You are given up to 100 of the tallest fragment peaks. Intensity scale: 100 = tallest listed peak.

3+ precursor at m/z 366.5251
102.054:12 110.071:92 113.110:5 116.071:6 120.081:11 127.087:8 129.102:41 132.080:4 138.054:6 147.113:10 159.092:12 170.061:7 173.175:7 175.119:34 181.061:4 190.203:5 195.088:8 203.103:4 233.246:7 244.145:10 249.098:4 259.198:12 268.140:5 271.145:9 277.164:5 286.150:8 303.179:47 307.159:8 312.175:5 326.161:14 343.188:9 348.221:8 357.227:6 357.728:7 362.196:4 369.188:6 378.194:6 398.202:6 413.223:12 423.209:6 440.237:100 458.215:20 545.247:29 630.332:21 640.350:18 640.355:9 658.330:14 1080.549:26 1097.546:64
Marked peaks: 175.119: y1 +R; 303.179: y2 +Q; 440.237: y3 +H; 277.164: y4++ +L; 640.350: y5 +S; 378.194: y6++ +D; 343.188: b2 +WR; 458.215: b3 +D; 545.247: b4 +S; 658.330: b5 +L; 398.202: b6++ +H; 286.150: y2-NH3; 423.209: y3-NH3; 369.188: y6-H2O++; 326.161: b2-NH3; 630.332: a5; 110.071: Imm-H; 159.092: Imm-W
Candidate: WRDSLHQR, 99%
Precursor mass error: +0.8 ppm | Share of listed intensity explained: 57% | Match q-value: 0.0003 | Observed mass: 1096.553 Da

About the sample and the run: The digesting enzyme was trypsin.